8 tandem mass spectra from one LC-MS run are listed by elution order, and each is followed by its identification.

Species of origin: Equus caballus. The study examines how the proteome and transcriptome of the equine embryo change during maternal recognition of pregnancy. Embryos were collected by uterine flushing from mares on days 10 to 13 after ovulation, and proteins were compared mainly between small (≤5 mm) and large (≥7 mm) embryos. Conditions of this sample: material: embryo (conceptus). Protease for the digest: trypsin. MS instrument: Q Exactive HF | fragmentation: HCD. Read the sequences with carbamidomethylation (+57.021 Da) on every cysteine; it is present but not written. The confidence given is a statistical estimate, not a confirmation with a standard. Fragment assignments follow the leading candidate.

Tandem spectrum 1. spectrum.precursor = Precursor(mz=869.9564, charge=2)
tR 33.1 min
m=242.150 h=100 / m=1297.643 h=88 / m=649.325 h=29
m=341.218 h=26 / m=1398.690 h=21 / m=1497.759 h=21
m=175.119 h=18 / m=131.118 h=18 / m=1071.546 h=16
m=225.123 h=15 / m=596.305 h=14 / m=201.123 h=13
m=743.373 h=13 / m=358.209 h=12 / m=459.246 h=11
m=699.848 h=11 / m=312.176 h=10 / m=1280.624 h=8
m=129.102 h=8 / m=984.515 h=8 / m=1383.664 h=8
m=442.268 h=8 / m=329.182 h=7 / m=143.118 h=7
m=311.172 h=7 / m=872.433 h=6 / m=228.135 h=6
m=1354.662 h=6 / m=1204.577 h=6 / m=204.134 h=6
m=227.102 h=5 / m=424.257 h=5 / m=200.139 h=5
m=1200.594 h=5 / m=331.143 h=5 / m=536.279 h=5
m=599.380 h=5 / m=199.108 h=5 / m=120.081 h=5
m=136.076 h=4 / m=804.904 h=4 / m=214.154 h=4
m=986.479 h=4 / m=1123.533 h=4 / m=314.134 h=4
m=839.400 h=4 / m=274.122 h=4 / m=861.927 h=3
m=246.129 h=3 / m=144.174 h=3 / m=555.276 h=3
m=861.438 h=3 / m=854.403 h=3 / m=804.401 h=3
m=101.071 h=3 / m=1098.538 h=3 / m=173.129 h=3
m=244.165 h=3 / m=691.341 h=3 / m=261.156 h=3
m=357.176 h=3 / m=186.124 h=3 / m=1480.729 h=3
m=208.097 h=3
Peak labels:
mz,ion
101.07,Q immonium
120.08,F immonium
173.13,int(VT-CO)
175.12,y1
199.11,int(TP)
200.14,int(QV-CO)
201.12,int(VT)
214.15,a2
225.12,b2-NH3
227.10,int(PE)
228.14,int(QV)
242.15,b2
311.17,int(QVT-H2O)
312.18,y2
314.13,int(PES)
329.18,int(QVT)
341.22,b3
424.26,b4-H2O
442.27,b4
459.25,y3
536.28,y8++
555.28,int(PESLQ)
596.31,y4
649.33,y10++
691.34,y11-NH3++
699.85,y11++
743.37,y5
804.40,y13-H2O++
804.90,y13-NH3++
854.40,y6-NH3
861.44,p-NH3++
984.52,y7
1071.55,y8
1200.59,y9
1280.62,y10-NH3
1297.64,y10
1398.69,y11
1480.73,y12-NH3
1497.76,y12
Likeliest peptide: IQVTPESLQFHFHR
Reliability: 0.99
Could also be: none found
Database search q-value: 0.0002

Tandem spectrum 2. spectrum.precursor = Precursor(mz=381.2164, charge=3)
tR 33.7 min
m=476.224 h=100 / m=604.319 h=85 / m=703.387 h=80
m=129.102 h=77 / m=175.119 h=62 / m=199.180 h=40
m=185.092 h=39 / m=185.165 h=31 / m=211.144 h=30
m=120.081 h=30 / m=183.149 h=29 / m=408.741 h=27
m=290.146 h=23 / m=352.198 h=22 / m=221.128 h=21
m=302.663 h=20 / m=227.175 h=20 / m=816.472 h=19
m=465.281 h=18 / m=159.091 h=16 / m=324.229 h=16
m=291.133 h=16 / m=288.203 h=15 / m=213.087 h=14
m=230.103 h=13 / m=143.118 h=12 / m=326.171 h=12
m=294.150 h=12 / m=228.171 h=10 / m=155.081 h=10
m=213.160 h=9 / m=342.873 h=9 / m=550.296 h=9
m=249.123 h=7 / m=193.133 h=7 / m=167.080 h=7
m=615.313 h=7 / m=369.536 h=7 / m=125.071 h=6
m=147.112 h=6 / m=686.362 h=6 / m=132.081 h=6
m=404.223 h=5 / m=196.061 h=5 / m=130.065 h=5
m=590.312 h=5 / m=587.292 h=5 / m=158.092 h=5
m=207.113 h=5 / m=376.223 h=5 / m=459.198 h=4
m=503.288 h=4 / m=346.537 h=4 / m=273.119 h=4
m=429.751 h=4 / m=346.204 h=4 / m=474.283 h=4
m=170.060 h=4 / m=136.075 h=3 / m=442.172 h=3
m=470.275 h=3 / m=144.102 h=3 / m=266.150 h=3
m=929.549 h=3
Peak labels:
mz,ion
158.09,y1-NH3
159.09,W immonium
175.12,y1
183.15,int(PL-CO)
185.09,a2
185.17,int(IV-CO)
199.18,int(LI-CO)
211.14,int(PL)
213.09,b2
213.16,int(IV)
227.18,int(LI)
228.17,int(VK)
230.10,y3-NH3++
273.12,y2-NH3
290.15,y2
294.15,y4-NH3++
302.66,y4++
324.23,int(PLI)
326.17,b3
342.87,y8+++
352.20,y5++
408.74,y6++
459.20,y3-NH3
465.28,y7++
476.22,y3
587.29,y4-NH3
604.32,y4
686.36,y5-NH3
703.39,y5
816.47,y6
929.55,y7
Likeliest peptide: DPLIVKWDR
Reliability: 0.99
Could also be: none found
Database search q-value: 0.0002

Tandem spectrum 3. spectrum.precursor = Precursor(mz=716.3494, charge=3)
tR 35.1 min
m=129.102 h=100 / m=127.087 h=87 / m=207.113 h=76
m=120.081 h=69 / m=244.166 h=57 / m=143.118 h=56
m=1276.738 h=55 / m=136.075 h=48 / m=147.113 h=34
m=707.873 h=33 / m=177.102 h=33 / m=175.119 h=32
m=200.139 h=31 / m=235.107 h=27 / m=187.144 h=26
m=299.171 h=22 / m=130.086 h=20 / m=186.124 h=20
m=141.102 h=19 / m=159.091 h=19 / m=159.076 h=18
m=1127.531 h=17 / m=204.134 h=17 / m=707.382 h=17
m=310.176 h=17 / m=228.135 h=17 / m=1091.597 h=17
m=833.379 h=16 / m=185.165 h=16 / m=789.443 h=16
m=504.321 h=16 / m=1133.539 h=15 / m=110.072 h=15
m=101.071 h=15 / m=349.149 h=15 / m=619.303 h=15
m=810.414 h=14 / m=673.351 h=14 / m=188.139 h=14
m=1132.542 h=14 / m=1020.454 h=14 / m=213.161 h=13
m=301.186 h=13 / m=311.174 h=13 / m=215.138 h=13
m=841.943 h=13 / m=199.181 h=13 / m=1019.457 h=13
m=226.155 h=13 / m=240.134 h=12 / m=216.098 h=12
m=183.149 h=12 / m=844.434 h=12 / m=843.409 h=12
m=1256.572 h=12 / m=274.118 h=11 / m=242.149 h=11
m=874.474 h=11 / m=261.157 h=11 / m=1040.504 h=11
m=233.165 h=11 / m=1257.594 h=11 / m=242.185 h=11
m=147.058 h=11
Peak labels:
mz,ion
110.07,H immonium
120.08,F immonium
129.10,y1-H2O
130.09,y1-NH3
136.08,Y immonium
147.11,y1
207.11,a2
216.10,int(AGS)
235.11,b2
310.18,y2
349.15,b3
673.35,y5
810.41,y6
843.41,y15++
1040.50,y8
1127.53,y9
1256.57,y10
Likeliest peptide: SFNLTAGSLESTEHTYVYK
Reliability: 0.99
Could also be: none found
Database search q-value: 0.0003

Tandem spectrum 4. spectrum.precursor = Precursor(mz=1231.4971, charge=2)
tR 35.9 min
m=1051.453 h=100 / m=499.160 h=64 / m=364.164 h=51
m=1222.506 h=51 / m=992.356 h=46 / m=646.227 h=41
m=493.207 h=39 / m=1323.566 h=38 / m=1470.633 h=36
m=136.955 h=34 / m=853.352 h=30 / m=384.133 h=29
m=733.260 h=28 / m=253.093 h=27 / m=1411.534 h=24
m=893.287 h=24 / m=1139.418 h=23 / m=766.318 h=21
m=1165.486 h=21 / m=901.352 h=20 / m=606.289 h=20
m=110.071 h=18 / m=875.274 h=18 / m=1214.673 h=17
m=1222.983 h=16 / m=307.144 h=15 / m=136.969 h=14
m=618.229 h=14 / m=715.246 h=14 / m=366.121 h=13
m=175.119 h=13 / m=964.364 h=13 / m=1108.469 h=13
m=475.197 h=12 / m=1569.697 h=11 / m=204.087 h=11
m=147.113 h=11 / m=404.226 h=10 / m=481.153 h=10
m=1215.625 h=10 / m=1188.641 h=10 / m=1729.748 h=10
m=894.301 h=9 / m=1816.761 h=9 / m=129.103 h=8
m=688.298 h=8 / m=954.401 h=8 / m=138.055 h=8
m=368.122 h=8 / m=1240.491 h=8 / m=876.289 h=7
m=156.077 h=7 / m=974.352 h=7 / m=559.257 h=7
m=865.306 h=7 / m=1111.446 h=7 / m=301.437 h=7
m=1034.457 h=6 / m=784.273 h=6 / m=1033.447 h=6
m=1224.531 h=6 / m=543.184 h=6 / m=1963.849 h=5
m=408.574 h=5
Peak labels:
mz,ion
110.07,H immonium
129.10,y1-H2O
147.11,y1
253.09,int(DH)
307.14,y2
364.16,y3
366.12,b3-H2O
368.12,int(DHD)
384.13,b3
475.20,y4-H2O
481.15,b4-H2O
493.21,y4
499.16,b4
559.26,int(PTSCI)
606.29,y5
618.23,a5
646.23,b5
688.30,int(PTSCIE)
715.25,b6-H2O
733.26,b6
766.32,y6
853.35,y7
875.27,b7-H2O
893.29,b7
954.40,y8
964.36,a8
974.35,b8-H2O
992.36,b8
1033.45,y9-H2O
1034.46,y9-H2O isotope
1051.45,y9
1108.47,y19++
1139.42,b9
1165.49,y10
1222.51,y11
1222.98,p-NH3++
1240.49,b10
1323.57,y12
1411.53,b12
1470.63,y13
1569.70,y14
1729.75,y15
1816.76,y16
1963.85,y17
Likeliest peptide: MDHDFSCVFTGNPTSCIEGCK
Reliability: 0.99
Could also be: none found
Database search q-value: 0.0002

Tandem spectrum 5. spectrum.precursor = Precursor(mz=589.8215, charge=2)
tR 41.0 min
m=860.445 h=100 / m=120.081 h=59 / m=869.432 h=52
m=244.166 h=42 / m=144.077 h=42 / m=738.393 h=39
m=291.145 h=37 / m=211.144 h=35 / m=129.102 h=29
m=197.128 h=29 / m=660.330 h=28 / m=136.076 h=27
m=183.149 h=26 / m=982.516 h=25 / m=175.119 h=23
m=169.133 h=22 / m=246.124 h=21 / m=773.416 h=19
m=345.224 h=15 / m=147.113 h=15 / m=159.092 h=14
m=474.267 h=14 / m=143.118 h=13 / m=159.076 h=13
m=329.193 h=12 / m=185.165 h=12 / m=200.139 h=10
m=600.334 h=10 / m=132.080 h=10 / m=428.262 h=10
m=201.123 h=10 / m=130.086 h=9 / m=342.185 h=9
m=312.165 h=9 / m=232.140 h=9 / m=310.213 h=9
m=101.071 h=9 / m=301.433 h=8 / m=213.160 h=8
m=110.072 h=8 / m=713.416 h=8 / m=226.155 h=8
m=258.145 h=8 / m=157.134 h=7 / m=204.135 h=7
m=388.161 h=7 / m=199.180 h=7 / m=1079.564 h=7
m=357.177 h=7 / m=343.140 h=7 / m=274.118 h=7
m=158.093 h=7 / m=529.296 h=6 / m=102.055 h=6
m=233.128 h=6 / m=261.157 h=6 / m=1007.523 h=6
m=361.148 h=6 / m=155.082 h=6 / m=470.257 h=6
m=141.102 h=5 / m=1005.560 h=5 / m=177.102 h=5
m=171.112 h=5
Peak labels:
mz,ion
120.08,F immonium
136.08,Y immonium
158.09,y1-NH3
169.13,a2
175.12,y1
197.13,b2
232.14,y2
310.21,b3
312.17,y3-NH3
329.19,y3
342.19,int(PLM)
428.26,y4
738.39,y6
869.43,y7
982.52,y8
1079.56,y9
Likeliest peptide: VPLMFYVPGR
Reliability: 0.99
Could also be: none found
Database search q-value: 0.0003

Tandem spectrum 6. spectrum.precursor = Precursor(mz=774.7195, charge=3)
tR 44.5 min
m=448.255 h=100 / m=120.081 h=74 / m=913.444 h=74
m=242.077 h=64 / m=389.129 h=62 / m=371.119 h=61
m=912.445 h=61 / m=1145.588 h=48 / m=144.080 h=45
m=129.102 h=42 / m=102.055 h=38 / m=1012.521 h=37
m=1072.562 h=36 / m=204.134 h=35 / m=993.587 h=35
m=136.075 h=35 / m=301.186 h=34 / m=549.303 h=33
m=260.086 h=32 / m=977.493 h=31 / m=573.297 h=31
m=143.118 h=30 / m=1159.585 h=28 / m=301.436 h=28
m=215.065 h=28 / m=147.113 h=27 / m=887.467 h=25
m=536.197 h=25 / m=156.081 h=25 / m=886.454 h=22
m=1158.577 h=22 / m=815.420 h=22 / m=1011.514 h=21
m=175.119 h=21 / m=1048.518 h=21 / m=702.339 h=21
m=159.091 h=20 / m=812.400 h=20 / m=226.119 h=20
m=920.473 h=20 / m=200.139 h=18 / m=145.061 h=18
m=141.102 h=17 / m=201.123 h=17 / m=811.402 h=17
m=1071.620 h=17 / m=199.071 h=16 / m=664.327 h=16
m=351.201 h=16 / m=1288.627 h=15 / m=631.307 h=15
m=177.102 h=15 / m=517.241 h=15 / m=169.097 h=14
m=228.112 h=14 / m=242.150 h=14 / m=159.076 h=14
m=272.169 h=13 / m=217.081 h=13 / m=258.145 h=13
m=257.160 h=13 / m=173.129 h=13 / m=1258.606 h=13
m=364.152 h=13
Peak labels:
mz,ion
102.06,E immonium
120.08,F immonium
129.10,y1-H2O
147.11,y1
177.10,a2
204.13,y3++
573.30,y11++
920.47,y8
977.49,y9
1048.52,y10
1145.59,y11
Likeliest peptide: GFLNSSELSELPAGPETEGFLK
Reliability: 0.90
Could also be: none found
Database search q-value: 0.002

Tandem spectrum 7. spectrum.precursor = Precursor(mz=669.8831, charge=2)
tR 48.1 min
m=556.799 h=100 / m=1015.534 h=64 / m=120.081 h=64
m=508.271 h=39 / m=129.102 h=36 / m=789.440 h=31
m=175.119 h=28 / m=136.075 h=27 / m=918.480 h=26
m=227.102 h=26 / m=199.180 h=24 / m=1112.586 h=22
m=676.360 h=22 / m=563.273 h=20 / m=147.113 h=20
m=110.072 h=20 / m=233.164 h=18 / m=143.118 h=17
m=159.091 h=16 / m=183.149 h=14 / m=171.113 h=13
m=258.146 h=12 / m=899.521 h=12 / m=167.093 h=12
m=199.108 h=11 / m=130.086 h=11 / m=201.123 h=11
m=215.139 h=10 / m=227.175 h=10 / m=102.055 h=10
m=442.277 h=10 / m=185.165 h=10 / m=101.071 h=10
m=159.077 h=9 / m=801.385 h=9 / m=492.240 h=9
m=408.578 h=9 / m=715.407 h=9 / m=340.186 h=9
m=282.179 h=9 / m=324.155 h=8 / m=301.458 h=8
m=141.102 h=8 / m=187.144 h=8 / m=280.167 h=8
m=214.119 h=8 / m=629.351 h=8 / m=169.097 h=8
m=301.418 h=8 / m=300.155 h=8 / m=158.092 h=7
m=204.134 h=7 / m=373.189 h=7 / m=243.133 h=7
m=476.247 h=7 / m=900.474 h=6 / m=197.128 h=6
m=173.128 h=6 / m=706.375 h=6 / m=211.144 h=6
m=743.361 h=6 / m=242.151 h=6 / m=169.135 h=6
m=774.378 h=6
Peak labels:
mz,ion
102.06,E immonium
158.09,y1-NH3
159.09,W immonium
175.12,y1
183.15,int(LP-CO)
199.11,int(PE-CO)
199.18,a2
211.14,int(LP)
215.14,int(EL-CO)
227.10,int(PE)
227.18,b2
243.13,int(EL)
324.16,int(PPE)
340.19,int(PEL)
492.24,y3
508.27,y8++
556.80,y9++
563.27,y4
676.36,y5
789.44,y6
900.47,y7-H2O
918.48,y7
1015.53,y8
1112.59,y9
Likeliest peptide: LLPPELLAMWR
Reliability: 0.99
Could also be: none found
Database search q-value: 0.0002

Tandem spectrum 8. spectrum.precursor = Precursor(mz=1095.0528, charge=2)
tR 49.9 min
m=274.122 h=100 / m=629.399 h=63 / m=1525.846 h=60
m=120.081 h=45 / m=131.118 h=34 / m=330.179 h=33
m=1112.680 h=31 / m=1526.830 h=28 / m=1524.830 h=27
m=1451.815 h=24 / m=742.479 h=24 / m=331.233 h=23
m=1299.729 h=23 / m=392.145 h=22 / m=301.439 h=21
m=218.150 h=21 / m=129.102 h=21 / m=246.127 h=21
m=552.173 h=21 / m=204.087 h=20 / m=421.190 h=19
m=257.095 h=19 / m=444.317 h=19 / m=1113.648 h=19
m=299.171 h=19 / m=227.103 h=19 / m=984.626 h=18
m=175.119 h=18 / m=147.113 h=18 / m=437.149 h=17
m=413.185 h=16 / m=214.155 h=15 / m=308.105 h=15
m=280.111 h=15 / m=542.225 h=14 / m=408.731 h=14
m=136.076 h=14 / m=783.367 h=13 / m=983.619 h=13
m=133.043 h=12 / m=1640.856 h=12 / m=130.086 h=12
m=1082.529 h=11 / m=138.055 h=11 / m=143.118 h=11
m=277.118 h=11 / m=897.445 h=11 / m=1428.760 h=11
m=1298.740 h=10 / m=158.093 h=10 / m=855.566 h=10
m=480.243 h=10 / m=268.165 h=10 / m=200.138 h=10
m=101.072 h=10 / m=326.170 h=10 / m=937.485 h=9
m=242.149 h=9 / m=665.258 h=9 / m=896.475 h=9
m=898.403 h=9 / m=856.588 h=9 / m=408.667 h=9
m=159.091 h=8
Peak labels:
mz,ion
101.07,Q immonium
120.08,F immonium
129.10,y1-H2O
130.09,y1-NH3
133.04,C(cam) immonium
147.11,y1
159.09,W immonium
200.14,y2-H2O
218.15,y2
246.13,a2
274.12,b2
299.17,int(IGQ)
331.23,y3
392.15,int(FED)
421.19,b3
437.15,int(CFE)
444.32,y4
542.23,int(PEWE)
552.17,int(CFED)
629.40,y6
665.26,b5
742.48,y7
783.37,int(PEWEQL)
855.57,y8
983.62,y9
1112.68,y10
1298.74,y11
1524.83,y13
Likeliest peptide: LCFEDPEWEQLIGQILAK
Reliability: 0.99
Could also be: none found
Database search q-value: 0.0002